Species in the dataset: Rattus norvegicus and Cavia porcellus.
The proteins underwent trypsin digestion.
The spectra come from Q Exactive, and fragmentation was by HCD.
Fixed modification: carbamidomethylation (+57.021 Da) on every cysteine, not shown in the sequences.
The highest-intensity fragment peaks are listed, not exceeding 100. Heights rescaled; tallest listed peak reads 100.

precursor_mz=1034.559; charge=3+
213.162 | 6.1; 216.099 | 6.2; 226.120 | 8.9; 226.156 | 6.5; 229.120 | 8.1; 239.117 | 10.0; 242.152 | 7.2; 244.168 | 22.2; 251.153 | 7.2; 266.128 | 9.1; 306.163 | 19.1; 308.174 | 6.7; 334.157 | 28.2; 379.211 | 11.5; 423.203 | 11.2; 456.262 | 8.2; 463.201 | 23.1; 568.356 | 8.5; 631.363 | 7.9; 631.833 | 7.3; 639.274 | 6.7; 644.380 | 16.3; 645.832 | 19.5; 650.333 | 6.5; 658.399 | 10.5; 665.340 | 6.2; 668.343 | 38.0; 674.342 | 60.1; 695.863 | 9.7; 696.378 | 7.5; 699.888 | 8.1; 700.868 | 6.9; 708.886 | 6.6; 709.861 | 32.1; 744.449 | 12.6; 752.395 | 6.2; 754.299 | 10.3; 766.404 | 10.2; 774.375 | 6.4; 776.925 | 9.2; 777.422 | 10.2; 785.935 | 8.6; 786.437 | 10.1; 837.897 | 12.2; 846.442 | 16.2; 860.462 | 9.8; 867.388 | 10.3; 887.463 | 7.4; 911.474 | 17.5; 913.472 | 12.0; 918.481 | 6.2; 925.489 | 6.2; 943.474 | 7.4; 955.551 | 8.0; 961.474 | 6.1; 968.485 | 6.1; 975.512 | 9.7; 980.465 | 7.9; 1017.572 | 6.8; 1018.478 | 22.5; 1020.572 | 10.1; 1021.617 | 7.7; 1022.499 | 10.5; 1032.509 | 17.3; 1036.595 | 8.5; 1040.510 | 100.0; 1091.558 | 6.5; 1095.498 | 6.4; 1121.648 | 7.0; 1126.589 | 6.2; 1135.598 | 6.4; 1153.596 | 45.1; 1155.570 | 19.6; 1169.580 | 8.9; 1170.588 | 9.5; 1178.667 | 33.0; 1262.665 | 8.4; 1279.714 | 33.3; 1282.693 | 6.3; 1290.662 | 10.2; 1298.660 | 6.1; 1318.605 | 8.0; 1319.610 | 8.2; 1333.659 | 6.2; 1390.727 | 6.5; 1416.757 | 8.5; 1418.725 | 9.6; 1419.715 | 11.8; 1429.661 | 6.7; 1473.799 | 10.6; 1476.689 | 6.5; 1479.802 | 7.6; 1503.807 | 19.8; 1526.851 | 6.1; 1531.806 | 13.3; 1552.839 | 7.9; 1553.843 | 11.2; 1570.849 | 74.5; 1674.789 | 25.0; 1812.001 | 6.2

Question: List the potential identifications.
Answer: EAVRPDGSLDIHGALPGHTGTYILQTLNR
Estimated probability: 0.99

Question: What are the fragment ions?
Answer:
  631.363 y5
  744.449 y6
  1121.648 y9
  1178.667 y10
  1279.714 y11
  1416.757 y12
  708.886 y12++
  1473.799 y13
  1570.849 y14
  785.935 y14++
  1812.001 y17
  456.262 b4
  668.343 b6
  925.489 b9
  1040.510 b10
  1153.596 b11
  1290.662 b12
  645.832 b12++
  674.342 b13++
  1418.725 b14
  709.861 b14++
  1531.806 b15
  766.404 b15++
  699.888 y12-H2O++
  1552.839 y14-H2O
  1553.843 y14-NH3
  776.925 y14-H2O++
  777.422 y14-NH3++
  650.333 b6-H2O
  1022.499 b10-H2O
  1135.598 b11-H2O
  665.340 b13-H2O++
  700.868 b14-H2O++
  1170.588 b23-H2O++
  1262.665 a12
  1390.727 a14
  1503.807 a15
  229.120 int(LD)
  239.117 int(HT)
  242.152 int(LQ)
  251.153 int(IH)
  266.128 int(HGA)
  308.174 int(IHG)
  379.211 int(IHGA)
  423.203 int(DIHG)
  786.437 y14++ 13C

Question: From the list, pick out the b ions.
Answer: b4, b6, b9, b10, b11, b12, b13, b14 and b15.

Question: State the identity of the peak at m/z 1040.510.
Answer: The ion b10 accounts for m/z 1040.510: the first 10 residues (EAVRPDGSLD), charge 1+.

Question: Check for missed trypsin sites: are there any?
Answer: No, none.